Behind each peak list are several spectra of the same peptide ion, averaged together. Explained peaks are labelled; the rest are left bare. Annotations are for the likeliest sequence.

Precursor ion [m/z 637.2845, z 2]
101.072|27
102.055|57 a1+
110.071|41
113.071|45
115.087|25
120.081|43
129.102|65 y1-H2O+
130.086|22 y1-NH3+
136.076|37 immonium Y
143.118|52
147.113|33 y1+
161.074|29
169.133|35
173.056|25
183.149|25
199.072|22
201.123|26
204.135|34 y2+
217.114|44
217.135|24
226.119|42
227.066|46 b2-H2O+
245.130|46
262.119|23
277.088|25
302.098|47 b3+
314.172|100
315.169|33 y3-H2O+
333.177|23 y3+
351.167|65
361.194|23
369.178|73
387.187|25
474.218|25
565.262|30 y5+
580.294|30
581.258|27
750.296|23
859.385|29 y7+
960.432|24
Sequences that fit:
1) EDGIY(+31.99)VTMEGK - 0.99
Intensity explained: 31%; Protein's organism: Escherichia coli; Stretches of unproven order: E1-G3, Y5-V6, T7-M8

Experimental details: Sample from Escherichia coli. Fragmentation was done with HCD.